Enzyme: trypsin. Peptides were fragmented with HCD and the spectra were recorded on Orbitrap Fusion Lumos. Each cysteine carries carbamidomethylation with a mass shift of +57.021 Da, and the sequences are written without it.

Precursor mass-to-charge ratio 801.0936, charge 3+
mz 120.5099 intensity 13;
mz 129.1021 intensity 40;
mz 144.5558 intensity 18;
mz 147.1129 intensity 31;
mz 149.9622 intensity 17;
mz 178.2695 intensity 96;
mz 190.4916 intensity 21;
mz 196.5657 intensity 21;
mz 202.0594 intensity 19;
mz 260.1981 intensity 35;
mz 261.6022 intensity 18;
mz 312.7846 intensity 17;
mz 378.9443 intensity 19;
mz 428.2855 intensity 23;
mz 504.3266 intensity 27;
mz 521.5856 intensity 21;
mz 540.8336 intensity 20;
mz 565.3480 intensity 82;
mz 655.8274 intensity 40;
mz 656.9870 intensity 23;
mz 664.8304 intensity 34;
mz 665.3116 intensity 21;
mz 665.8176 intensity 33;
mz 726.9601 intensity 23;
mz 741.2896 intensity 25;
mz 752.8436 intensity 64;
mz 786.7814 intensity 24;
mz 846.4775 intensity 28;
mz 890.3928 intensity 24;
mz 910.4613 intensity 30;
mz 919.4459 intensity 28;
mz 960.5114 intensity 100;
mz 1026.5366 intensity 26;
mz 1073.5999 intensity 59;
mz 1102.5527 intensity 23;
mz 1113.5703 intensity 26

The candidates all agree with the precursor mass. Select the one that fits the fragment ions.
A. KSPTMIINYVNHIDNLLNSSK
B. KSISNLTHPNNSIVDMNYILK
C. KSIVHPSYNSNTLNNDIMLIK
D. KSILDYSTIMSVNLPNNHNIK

Option: C; peptide: KSIVHPSYNSNTLNNDIMLIK. Number of matched b and y ions: 1 for A, 2 for B, 11 for C and 2 for D.

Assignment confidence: fairly confident
Labelled peaks:
147.1129	y(1)
260.1981	y(2)
504.3266	y(4)
846.4775	y(7)
960.5114	y(8)
1073.5999	y(9)
428.2855	b(4)
565.3480	b(5)
1026.5366	b(9)
1113.5703	b(10)
664.8304	b(12)^2
129.1021	y(1)-18
910.4613	y(16)-17^2
655.8274	b(12)-18^2